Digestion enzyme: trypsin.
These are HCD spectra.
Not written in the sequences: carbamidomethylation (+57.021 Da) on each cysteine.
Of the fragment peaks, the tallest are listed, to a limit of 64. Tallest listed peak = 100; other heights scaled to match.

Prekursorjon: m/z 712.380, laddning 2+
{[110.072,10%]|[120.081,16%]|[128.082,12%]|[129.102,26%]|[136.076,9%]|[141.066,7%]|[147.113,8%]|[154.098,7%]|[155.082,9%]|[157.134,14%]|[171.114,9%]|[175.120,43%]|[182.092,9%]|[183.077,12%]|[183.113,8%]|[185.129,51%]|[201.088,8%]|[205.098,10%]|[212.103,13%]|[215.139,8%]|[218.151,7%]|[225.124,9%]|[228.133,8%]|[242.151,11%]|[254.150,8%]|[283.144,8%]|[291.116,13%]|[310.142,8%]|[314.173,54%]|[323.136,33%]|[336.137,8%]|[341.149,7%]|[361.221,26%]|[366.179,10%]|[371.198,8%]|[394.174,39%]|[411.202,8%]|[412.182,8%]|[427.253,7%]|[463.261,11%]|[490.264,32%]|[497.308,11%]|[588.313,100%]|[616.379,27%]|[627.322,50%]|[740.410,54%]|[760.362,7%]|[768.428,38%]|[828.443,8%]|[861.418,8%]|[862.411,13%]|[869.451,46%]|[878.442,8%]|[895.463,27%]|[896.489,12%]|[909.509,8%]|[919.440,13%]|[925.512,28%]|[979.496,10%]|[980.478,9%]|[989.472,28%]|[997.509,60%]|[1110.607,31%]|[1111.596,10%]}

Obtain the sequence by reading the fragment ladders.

The precursor is at m/z 712.380, its charge is 2+, and its neutral mass is 1422.745 Da.

y ions read from the C-terminal end; the starting point is water plus a proton (19.018):
y1 175.120: +156.102 = R
y3 361.221: +186.101 = a gap, perhaps S + V
y4 490.264: +129.043 = a mass that would fit E
y5 627.322: +137.058 = H
y6 740.410: +113.088 = L/I
y7 869.451: +129.041 = E
y8 997.509: +128.058 = Q
Intact peptide (MH+) less the final y ion: 426.24 = an unresolved gap

b ladder, starting at 1.007 for a proton, read from the N-terminus:
b2 185.129: +184.122 = a gap, perhaps A + L/I
b3 314.173: +129.044 = E
b4 427.253: +113.080 = L/I

So far the sequence reads <184.122>ELQELH<129.043><186.101>R, with masses in place of the unread parts. Leu and Ile weigh the same, so both are written L.

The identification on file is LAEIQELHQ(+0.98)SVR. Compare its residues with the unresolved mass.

Gap 184.122 -> LA (184.121)
Gap 129.043 -> Q(+0.98) (129.043)
Gap 186.101 -> SV (186.100)
Whole peptide: calculated 1422.747 Da, measured 1422.745.

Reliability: near certain, 99%
Interpreted peaks:
997.509,y8
314.173,b3
740.410,y6
185.129,b2
627.322,y5
869.451,y7
175.120,y1
490.264,y4
361.221,y3
157.134,a2
183.077,internal-AE-H2O
242.151,internal-IQ
979.496,y8-H2O
110.072,immonium H
980.478,y8-NH3
201.088,internal-AE
427.253,b4